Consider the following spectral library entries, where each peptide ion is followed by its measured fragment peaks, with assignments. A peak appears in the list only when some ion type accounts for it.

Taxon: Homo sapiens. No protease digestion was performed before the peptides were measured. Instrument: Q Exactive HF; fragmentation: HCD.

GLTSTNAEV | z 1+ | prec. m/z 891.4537
272.16 : 999 b3 / 341.18 : 880 b4-H2O
171.11 : 756 b2 / 315.13 : 733 int(NAE)
557.26 : 637 b6-NH3 / 374.17 : 632 int(STNA)
628.30 : 596 b7-NH3 / 86.10 : 588 Imm-L/I
645.33 : 586 b7 / 416.18 : 540 int(TNAE)
287.14 : 527 int(TNA) / 229.12 : 501 y2-H2O
627.32 : 497 b7-H2O / 442.23 : 494 b5-H2O
143.12 : 430 a2 / 303.13 : 381 int(STN)
74.06 : 370 Imm-T / 247.13 : 312 y2
72.08 : 280 Imm-V / 102.06 : 271 Imm-E
87.06 : 265 Imm-N / 556.28 : 251 b6-H2O
285.12 : 231 int(STN-H2O) / 774.37 : 190 b8
756.36 : 188 b8-H2O / 269.13 : 181 int(TNA-H2O)
359.20 : 170 b4 / 300.16 : 161 y3-H2O
Estimated probability: 99%

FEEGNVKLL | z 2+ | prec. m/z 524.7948
120.08 : 999 Imm-F / 249.13 : 606 a2
86.10 : 555 Imm-L/I / 277.12 : 296 b2
132.10 : 212 y1 / 373.28 : 159 y3
84.08 : 154 Imm-K-NH3 / 102.06 : 102 Imm-E
772.46 : 98 y7 / 301.12 : 96 int(EGN)
245.19 : 73 y2 / 400.19 : 65 int(EGNV)
228.17 : 61 int(VK) / 271.14 : 47 int(GNV)
283.11 : 44 int(EGN-H2O) / 84.05 : 44 Imm-E-H2O
754.45 : 40 y7-H2O / 643.42 : 36 y6
901.51 : 36 y8 / 676.30 : 32 b6
186.13 : 26 int(NV-CO) / 172.07 : 26 int(GN)
472.35 : 24 y4 / 259.09 : 22 int(EE)
87.06 : 20 Imm-N / 242.19 : 18 int(KL)
214.12 : 17 int(NV) / 406.16 : 17 b3
241.08 : 17 int(EE-H2O) / 399.24 : 16 int(GNVK)
577.23 : 16 b5 / 378.17 : 15 a3
659.27 : 14 b6-NH3 / 883.50 : 13 y8-H2O
Estimated probability: 99%

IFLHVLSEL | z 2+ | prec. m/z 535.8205
86.10 : 999 Imm-L/I / 120.08 : 337 Imm-F
132.10 : 221 y1 / 233.17 : 218 a2
243.14 : 194 y2-H2O / 723.46 : 148 b6
610.37 : 123 b5 / 84.05 : 104 Imm-E-H2O
479.27 : 104 y8 2+ / 296.68 : 97 b5-H2O 2+
511.30 : 87 b4 / 102.06 : 82 Imm-E
110.07 : 81 Imm-H / 695.46 : 81 a6
261.16 : 72 b2 / 470.27 : 56 b8 2+
305.69 : 55 b5 2+ / 348.18 : 46 y3
330.17 : 45 y3-H2O / 939.53 : 42 b8
461.26 : 41 y4 / 582.37 : 34 a5
261.15 : 31 y2 / 697.41 : 30 y6
Estimated probability: 99%

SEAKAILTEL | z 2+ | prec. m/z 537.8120
86.10 : 999 Imm-L/I / 132.10 : 619 y1
243.14 : 537 y2-H2O / 102.06 : 384 Imm-E
187.15 : 288 int(LT-CO) / 189.09 : 254 a2
231.10 : 231 int(TE) / 217.08 : 226 b2
84.05 : 196 Imm-E-H2O / 197.13 : 194 int(LT-H2O)
84.08 : 177 Imm-K-NH3 / 600.34 : 164 b6
713.43 : 129 b7 / 215.14 : 110 int(LT)
487.26 : 96 b5 / 203.10 : 89 int(TE-CO)
796.46 : 88 b8-H2O / 200.14 : 63 int(AK)
814.47 : 58 b8 / 261.15 : 50 y2
157.13 : 48 int(AI-CO) / 185.13 : 46 int(AI)
469.24 : 44 b5-H2O / 582.33 : 42 b6-H2O
213.09 : 38 int(TE-H2O) / 288.12 : 35 b3
943.51 : 34 b9 / 416.22 : 32 b4
572.34 : 29 a6 / 426.31 : 29 int(KAIL)
201.09 : 26 int(EA) / 362.19 : 26 y3
685.43 : 26 a7 / 344.18 : 26 y3-H2O
858.54 : 24 y8 / 384.26 : 23 int(AKAI)
463.26 : 23 b9-H2O 2+ / 925.51 : 21 b9-H2O
398.73 : 20 b8-H2O 2+
Estimated probability: 99%

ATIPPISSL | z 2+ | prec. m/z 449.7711
86.10 : 999 Imm-L/I / 132.10 : 256 y1
613.36 : 197 y6 / 308.20 : 185 int(IPP)
219.14 : 176 y2 / 175.07 : 143 int(SS)
268.17 : 109 b3-H2O / 173.09 : 95 b2
395.23 : 82 int(PPIS) / 70.07 : 77 Imm-P
145.10 : 63 a2 / 183.15 : 60 int(IP-CO)
211.15 : 60 int(IP) / 147.08 : 56 int(SS-CO)
516.31 : 51 y5 / 306.17 : 48 y3
155.08 : 46 b2-H2O / 480.28 : 38 b5
201.12 : 36 y2-H2O / 195.11 : 30 int(PP)
482.26 : 29 int(PPISS) / 288.16 : 28 y3-H2O
298.18 : 24 int(PIS) / 595.35 : 18 y6-H2O
383.23 : 17 b4 / 462.28 : 17 b5-H2O
280.17 : 13 int(PIS-H2O) / 421.28 : 11 int(IPPI)
365.22 : 11 b4-H2O / 167.12 : 11 int(PP-CO)
575.36 : 11 b6-H2O
Estimated probability: 99%

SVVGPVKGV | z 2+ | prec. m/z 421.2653
159.11 : 999 a2 / 187.11 : 483 b2
72.08 : 394 Imm-V / 303.21 : 229 y3
556.35 : 180 y6 / 325.23 : 155 int(PVK)
250.17 : 131 y5 2+ / 655.42 : 113 y7
254.15 : 109 int(VGP) / 499.33 : 103 y5
70.07 : 100 Imm-P / 84.08 : 78 Imm-K-NH3
353.22 : 72 int(VVGP) / 169.14 : 59 int(PV-CO)
382.25 : 58 int(GPVK) / 157.10 : 58 y2-H2O
155.08 : 41 int(GP) / 197.13 : 31 int(PV)
286.18 : 30 b3 / 60.05 : 24 a1
228.17 : 19 int(VK) / 127.09 : 19 int(GP-CO)
328.21 : 18 y7 2+ / 118.09 : 13 y1
175.11 : 12 y2
Estimated probability: 99%